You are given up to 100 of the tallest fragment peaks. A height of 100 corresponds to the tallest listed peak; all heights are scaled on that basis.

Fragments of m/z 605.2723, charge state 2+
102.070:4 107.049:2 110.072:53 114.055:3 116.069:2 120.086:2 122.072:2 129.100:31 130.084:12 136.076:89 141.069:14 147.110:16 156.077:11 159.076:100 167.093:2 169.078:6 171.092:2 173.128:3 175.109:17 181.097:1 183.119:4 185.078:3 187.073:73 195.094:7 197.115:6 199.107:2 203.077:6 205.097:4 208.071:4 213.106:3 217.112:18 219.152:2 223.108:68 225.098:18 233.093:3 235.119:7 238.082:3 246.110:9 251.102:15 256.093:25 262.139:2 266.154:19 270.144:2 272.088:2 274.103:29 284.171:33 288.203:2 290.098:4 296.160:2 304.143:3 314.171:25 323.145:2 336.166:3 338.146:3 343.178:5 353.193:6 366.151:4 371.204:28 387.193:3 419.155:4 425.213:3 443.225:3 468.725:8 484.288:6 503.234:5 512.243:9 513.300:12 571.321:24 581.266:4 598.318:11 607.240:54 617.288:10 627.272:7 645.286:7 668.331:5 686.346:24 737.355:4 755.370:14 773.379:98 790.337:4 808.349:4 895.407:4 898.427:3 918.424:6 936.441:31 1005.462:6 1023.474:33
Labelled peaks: 110.072: imm(H) | 129.100: y1-H2O | 130.084: y1-NH3 | 136.076: imm(Y) | 159.076: a2 | 187.073: b2 | 223.108: internal-SY-CO | 225.098: internal-SH | 233.093: internal-SY-H2O | 246.110: a3 | 251.102: internal-SY | 256.093: b3-H2O | 272.088: internal-SDS-H2O | 274.103: b3 | 284.171: y2 | 290.098: internal-SDS | 353.193: y3-H2O | 371.204: y3 | 387.193: y7++ | 419.155: b4-H2O | 425.213: internal-SLSH | 468.725: y8++ | 484.288: y4 | 503.234: y9-H2O++ | 512.243: y9++ | 571.321: y5 | 668.331: y6-H2O | 686.346: y6 | 755.370: y7-H2O | 773.379: y7 | 918.424: y8-H2O | 936.441: y8 | 1005.462: y9-H2O | 1023.474: y9
Likeliest peptide: DASYSDSLSHK, high
Mods: none | Formula: C50H76N14O21 | Monoisotopic mass: 1208.5309 Da | Precursor mass error: -0.7 ppm | Bond coverage: 8 of 10 | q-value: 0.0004 | Measured neutral mass: 1208.530 Da | Order not fixed by the main ion series: D1-A2, H10-K11

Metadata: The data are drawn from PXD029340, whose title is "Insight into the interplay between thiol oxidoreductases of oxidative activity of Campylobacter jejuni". Taxon: Campylobacter jejuni subsp. jejuni 81116. The sample: strain: 81116; genome: CP000814; material: cells; extract: periplasmic proteins (osmotic shock, TCA precipitation); medium: BHI with 5% fetal bovine serum; time: 16-18 h; setting: microaerobic, 37 °C. Proteolysis: trypsin. Mass spectrometer: Q Exactive.